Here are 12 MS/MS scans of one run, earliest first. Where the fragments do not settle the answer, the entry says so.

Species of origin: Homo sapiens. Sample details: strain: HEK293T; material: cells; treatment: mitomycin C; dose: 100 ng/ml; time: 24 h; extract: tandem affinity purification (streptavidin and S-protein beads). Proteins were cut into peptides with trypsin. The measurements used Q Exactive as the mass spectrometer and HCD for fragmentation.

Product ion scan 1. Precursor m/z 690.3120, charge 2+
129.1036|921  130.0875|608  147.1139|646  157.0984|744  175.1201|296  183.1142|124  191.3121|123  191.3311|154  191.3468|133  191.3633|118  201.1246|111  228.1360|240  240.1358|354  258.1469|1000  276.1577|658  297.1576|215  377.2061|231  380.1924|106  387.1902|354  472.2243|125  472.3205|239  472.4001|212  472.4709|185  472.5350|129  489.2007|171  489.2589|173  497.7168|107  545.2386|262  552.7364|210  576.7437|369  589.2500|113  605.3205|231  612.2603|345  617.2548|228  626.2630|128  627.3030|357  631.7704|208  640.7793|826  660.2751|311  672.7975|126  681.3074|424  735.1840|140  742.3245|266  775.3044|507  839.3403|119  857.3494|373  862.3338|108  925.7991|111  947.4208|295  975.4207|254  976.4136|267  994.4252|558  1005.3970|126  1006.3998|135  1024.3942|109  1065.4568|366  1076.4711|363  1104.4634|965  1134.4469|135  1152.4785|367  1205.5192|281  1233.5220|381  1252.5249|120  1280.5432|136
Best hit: VGASAHDDSLEEK plus a sodium ion in place of a proton (+21.982 Da), site not determined
Match confidence: high, 90%
Ion assignments:
a2	129.1036
y1-NH3	130.0875
y1	147.1139
b2	157.0984
int. SL-H2O	183.1142
int. SL	201.1246
b3	228.1360
y2-H2O	258.1469
y2	276.1577
b4-H2O	297.1576
y3-H2O	387.1902
y8-NH3^2	489.2007
y8^2	497.7168
b11^2	552.7364
y10^2	576.7437
y5	605.3205
y11^2	612.2603
b12^2	617.2548
y12-H2O^2	631.7704
y12^2	640.7793
prec-H2O^2	681.3074
y6	742.3245
b8	775.3044
y7-H2O	839.3403
y7	857.3494
b9	862.3338
a10	947.4208
b10	975.4207
y8-H2O	976.4136
y8	994.4252
y9	1065.4568
a11	1076.4711
b11	1104.4634
y10	1152.4785
y11-H2O	1205.5192
b12	1233.5220
y12	1280.5432

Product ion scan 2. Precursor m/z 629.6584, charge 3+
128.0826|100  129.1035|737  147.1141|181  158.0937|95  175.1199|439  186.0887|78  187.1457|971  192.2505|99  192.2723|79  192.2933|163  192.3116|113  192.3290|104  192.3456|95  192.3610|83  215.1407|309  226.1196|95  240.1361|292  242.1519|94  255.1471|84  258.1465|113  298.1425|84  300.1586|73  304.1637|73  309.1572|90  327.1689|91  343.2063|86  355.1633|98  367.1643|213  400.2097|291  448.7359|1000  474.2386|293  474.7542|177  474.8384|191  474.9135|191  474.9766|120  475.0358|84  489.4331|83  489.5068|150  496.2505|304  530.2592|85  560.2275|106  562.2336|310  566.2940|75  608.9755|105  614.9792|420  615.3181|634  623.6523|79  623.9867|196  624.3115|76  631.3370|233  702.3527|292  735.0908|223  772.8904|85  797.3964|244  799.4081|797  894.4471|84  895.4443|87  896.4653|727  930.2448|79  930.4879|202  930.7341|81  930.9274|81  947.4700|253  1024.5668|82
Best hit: TLQGPAEKKPPSGSQAPR, carrying a calcium ion in place of two protons (+37.947 Da) at an undetermined site
Match confidence: high, 90%
Ion assignments:
y1-NH3	158.0937
y1	175.1199
int. QG	186.0887
a2	187.1457
b2	215.1407
int. GPA	226.1196
int. LQ	242.1519
y2-NH3	255.1471
y3	343.2063
y8^2	400.2097
y9^2	448.7359
b9^2	496.2505
y6	615.3181
prec-H2O^3	623.6523
prec-NH3^3	623.9867
y7	702.3527
y15^2	772.8904
y8	799.4081
y9	896.4653
y10	1024.5668

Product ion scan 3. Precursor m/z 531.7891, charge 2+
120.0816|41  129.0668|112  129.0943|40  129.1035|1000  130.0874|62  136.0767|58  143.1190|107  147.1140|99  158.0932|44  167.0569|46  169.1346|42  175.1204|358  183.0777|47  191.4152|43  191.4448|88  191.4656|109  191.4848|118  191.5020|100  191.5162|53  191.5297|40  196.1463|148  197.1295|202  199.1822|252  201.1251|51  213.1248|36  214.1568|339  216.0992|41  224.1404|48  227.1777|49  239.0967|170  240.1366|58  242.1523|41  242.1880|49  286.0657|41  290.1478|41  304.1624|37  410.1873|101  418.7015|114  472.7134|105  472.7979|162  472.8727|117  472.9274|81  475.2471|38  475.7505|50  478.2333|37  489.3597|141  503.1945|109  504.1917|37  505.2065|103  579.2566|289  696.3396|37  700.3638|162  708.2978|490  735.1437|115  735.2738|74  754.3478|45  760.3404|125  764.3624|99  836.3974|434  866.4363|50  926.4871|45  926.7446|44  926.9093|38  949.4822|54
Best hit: ILKEGW(+31.99)ER
Match confidence: high, 90%
Molecular formula: C47H75N13O15
Ion assignments:
y1-NH3	158.0932
y1	175.1204
a2	199.1822
b2	227.1777
y2	304.1624
y6-NH3^2	410.1873
y6^2	418.7015
y7^2	475.2471
y3-NH3	505.2065
y4	579.2566
y5	708.2978
y6	836.3974
y7	949.4822

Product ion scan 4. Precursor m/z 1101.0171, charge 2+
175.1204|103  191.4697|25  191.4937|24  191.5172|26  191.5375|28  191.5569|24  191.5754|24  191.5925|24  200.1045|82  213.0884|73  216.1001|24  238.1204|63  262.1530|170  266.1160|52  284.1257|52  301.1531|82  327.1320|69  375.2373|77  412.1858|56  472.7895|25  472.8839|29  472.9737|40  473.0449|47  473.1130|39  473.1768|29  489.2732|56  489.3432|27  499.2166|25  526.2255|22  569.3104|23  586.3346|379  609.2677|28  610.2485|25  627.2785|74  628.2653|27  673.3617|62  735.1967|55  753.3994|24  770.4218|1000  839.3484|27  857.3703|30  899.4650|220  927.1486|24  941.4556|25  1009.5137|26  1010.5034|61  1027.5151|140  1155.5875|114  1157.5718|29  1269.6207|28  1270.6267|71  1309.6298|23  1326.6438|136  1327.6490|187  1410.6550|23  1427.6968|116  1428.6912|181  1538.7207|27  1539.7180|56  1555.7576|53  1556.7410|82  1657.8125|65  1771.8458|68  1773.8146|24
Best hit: ETAQNTQTGN(+0.98)QQEPSPNLSR
Match confidence: moderate, 70%
Next best: ETAQNTQ(+0.98)TGNQQEPSPNLSR (very low, 15%)
Too few site-determining ions to place the modification firmly.
Ion assignments (best match):
y1	175.1204
int. AQ	200.1045
b2-H2O	213.0884
int. NT	216.1001
y2	262.1530
b3-H2O	284.1257
int. TAQ	301.1531
y3	375.2373
b4-H2O	412.1858
y4	489.2732
b5-H2O	526.2255
y5-NH3	569.3104
y5	586.3346
b6-H2O	627.2785
b6-NH3	628.2653
y6	673.3617
y7-NH3	753.3994
y7	770.4218
b8-NH3	857.3703
y8	899.4650
y17-H2O^2	941.4556
y9-H2O	1009.5137
y9-NH3	1010.5034
y9	1027.5151
y10	1155.5875
y11	1270.6267
y12-H2O	1309.6298
y12	1327.6490
y13-H2O	1410.6550
y13	1428.6912
y14-H2O	1538.7207
y14-NH3	1539.7180
y14	1556.7410
y15	1657.8125
y16	1771.8458

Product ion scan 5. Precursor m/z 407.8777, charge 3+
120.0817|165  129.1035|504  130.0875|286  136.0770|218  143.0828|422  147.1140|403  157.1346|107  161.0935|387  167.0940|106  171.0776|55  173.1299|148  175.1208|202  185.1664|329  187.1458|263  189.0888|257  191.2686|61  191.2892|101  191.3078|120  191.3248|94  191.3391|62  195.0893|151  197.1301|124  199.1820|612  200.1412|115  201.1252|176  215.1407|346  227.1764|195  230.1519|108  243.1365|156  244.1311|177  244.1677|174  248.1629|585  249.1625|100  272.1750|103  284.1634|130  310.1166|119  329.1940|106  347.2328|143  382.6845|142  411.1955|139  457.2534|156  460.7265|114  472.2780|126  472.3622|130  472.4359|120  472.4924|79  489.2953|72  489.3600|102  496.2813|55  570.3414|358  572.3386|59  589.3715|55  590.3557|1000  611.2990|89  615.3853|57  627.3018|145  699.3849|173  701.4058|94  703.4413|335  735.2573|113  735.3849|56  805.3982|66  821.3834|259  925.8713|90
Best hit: STLVGH(+15.99)DTFTK
Match confidence: moderate, 65%
Ion assignments:
F immonium	120.0817
y1-H2O	129.1035
y1-NH3	130.0875
y1	147.1140
a2	161.0935
b2-H2O	171.0776
b2	189.0888
y2-H2O	230.1519
y2	248.1629
b3-H2O	284.1634
y6^2	382.6845
y7^2	411.1955
y8^2	460.7265
y4	496.2813
y5	611.2990
y7	821.3834

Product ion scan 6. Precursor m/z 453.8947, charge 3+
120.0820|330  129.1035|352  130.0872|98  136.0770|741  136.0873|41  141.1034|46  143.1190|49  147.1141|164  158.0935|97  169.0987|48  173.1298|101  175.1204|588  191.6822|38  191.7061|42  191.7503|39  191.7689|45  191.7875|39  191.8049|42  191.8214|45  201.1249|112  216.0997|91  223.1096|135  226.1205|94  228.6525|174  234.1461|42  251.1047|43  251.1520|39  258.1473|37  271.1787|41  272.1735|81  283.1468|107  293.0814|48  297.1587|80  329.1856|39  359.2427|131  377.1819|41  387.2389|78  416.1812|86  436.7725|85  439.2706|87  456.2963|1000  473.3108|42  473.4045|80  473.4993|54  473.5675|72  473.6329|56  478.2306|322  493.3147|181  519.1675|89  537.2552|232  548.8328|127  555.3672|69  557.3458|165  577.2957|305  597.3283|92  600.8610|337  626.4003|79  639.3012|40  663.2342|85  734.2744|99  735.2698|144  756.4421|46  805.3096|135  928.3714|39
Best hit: SEM(+31.99)EPGAAVPALR
Match confidence: moderate, 80%
Ion assignments:
y1-NH3	158.0935
y1	175.1204
int. PGA	226.1205
y4^2	228.6525
y2-NH3	271.1787
int. PGAA	297.1587
y3	359.2427
y4-NH3	439.2706
y4	456.2963
y5	555.3672
y6	626.4003
b6	663.2342
b7	734.2744
b8	805.3096

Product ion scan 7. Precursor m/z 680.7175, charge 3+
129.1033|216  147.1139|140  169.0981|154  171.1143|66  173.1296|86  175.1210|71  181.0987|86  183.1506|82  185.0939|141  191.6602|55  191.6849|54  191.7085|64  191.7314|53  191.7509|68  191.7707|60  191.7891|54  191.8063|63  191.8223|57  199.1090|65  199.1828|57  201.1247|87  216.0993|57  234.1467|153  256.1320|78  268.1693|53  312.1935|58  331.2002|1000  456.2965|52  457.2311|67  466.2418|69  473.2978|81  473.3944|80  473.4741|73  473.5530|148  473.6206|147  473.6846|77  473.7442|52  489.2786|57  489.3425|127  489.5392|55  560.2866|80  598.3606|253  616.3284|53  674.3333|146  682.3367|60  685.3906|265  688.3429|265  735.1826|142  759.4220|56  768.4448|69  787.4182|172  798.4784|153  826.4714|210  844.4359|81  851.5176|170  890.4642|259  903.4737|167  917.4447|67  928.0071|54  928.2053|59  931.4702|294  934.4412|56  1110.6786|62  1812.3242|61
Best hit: SR(+14.02)GGTSQVGSPTLLSPAVPSK
Match confidence: moderate, 80%
Ion assignments:
y1-H2O	129.1033
y1	147.1139
int. GGT	216.0993
y2	234.1467
int. SPA	256.1320
int. PAV	268.1693
int. PTL	312.1935
y3	331.2002
b10-H2O^2	457.2311
b10^2	466.2418
b6	560.2866
y6	598.3606
y7	685.3906
b7	688.3429
a8	759.4220
b8	787.4182
y8	798.4784
b9	844.4359
a10	903.4737
b10	931.4702

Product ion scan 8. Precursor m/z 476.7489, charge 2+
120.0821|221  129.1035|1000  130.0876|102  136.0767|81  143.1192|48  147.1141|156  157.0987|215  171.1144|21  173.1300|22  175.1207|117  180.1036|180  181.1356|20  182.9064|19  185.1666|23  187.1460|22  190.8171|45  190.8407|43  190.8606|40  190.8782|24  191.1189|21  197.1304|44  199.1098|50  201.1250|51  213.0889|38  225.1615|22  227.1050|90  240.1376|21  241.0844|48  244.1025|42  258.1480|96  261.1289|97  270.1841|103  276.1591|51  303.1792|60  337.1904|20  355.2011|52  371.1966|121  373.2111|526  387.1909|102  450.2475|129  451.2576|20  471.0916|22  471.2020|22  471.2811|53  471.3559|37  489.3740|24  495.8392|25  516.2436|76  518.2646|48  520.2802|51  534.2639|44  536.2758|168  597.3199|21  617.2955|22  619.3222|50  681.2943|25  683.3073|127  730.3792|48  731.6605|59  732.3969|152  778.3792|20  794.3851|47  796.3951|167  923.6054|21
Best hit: not identified

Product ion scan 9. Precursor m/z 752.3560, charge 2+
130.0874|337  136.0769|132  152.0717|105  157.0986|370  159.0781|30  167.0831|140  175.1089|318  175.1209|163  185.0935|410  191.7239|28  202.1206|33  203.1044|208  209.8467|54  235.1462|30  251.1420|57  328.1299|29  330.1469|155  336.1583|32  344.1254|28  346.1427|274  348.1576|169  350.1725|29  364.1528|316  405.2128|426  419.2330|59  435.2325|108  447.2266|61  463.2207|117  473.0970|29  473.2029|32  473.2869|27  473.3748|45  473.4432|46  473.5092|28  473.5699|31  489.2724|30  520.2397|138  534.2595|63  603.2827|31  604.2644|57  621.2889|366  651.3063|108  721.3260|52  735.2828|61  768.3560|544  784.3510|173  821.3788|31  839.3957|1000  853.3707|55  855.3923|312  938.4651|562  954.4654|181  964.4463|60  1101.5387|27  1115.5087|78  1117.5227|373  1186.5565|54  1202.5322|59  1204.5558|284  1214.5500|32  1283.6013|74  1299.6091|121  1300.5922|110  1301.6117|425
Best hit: TSPDPRQGEEETR via the M+2 peak
Match confidence: low, 40%
Ion assignments:
y1	175.1209
y3	405.2128
y4	534.2595
y9	1101.5387

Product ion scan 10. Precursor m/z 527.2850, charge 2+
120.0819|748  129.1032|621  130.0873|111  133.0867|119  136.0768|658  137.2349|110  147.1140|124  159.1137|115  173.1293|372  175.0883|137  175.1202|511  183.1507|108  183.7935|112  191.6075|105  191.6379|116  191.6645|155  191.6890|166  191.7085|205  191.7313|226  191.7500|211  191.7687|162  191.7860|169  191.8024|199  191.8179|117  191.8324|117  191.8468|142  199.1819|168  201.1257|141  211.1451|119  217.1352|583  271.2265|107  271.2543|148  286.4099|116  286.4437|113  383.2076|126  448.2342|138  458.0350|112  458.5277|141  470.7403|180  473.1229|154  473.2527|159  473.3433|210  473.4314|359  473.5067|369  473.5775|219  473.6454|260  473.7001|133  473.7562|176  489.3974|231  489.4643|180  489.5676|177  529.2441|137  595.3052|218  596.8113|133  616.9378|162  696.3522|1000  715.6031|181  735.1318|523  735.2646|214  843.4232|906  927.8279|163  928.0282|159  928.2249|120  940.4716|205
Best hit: IPFTFW(+15.99)AR
Match confidence: moderate, 75%
Ion assignments:
F immonium	120.0819
y1	175.1202
a2	183.1507
b2	211.1451
y3	448.2342
y7^2	470.7403
y4	595.3052
y5	696.3522
y6	843.4232
y7	940.4716

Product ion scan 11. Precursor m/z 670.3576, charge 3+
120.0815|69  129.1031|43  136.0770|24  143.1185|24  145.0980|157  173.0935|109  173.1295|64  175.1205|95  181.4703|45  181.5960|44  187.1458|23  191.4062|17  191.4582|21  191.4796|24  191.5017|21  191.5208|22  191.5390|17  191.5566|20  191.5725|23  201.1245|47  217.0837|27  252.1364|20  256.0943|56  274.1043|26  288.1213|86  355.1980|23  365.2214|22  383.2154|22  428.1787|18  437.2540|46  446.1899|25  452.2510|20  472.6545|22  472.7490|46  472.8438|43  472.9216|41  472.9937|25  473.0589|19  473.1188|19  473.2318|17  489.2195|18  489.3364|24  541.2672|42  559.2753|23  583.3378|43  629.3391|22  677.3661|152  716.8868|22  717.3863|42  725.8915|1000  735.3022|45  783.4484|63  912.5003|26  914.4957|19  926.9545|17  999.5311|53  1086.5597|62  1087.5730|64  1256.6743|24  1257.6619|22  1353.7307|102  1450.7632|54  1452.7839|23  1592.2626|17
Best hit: TADTGLPPGLSSELSSLAHR
Match confidence: very high, 99%
Molecular formula: C85H141N25O31
Ion assignments:
a2	145.0980
b2	173.0935
int. LS-CO	173.1295
y1	175.1205
int. LS	201.1245
int. DT	217.0837
int. PPG	252.1364
int. DTG-H2O	256.0943
int. DTG	274.1043
b3	288.1213
int. PGLS	355.1980
int. GLPP	365.2214
y3	383.2154
b5-H2O	428.1787
b5	446.1899
int. PPGLS	452.2510
b6-H2O	541.2672
b6	559.2753
y5	583.3378
y13^2	677.3661
y14-H2O^2	716.8868
y14-NH3^2	717.3863
y14^2	725.8915
y7	783.4484
y8	912.5003
y9	999.5311
y10	1086.5597
y12	1256.6743
y13	1353.7307
y14	1450.7632

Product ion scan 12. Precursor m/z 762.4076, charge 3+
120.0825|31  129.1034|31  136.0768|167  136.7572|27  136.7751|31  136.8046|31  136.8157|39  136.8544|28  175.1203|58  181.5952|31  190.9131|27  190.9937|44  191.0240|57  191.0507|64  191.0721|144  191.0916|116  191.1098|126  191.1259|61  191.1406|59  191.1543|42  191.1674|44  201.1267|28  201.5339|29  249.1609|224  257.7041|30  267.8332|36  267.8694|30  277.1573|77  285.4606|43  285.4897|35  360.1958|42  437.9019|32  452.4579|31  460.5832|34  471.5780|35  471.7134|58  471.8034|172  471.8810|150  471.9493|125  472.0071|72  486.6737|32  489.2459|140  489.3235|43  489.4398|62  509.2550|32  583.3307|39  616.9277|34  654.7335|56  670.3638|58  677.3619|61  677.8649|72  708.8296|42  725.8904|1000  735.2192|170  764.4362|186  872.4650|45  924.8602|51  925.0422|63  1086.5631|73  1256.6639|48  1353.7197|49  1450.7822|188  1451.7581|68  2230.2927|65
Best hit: LYTADTGLPPGLSSELSSLAHR
Match confidence: high, 90%
Molecular formula: C100H161N27O34
Ion assignments:
Y immonium	136.0768
y1	175.1203
a2	249.1609
b2	277.1573
b3-H2O	360.1958
y5	583.3307
y6	670.3638
y13^2	677.3619
y13^2 13C	677.8649
y14^2	725.8904
b11	1086.5631
y12	1256.6639
y13	1353.7197
y14	1450.7822